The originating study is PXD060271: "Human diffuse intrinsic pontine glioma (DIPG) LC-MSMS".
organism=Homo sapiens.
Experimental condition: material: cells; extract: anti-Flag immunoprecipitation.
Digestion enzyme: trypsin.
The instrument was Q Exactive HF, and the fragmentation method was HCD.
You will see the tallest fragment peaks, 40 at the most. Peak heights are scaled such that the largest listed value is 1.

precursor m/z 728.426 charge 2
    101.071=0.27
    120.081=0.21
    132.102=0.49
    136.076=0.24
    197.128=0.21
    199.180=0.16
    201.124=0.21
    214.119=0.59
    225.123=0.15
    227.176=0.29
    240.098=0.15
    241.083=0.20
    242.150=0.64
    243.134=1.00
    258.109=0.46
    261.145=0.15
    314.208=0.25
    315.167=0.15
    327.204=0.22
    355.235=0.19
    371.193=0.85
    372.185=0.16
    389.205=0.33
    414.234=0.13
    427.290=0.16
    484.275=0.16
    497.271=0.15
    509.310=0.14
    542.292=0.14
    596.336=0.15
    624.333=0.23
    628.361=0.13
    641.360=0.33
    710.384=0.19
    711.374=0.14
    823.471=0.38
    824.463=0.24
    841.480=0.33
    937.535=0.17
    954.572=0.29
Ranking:
  VNISNISIIIQEL 0.99
Modified residues: none
Molecular formula: C65H114N16O21
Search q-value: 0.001
Protein match: Pre-mRNA-splicing factor CWC22 homolog (CWC22, Q9HCG8)
Protein positions: 173-185
Protein's organism: Homo sapiens
Termini: one end was not made by the enzyme
Peak annotations: y1 (132.102), y2 (261.145), y3 (389.205), b2 (214.119), b3 (327.204), b4 (414.234), b6 (641.360), b8 (841.480), b9 (954.572), y2-18 (243.134), y3-18 (371.193), y4-18 (484.275), b6-17 (624.333), b7-18 (710.384), b7-17 (711.374), b8-18 (823.471), b9-17 (937.535), internal II-28 (199.180), internal IS (201.124), internal II (227.176), internal QE-18 (240.098), internal IQ (242.150), internal QE (258.109), internal ISI (314.208), internal NIS (315.167), internal IIQ (355.235), internal ISII (427.290), Q immonium (101.071)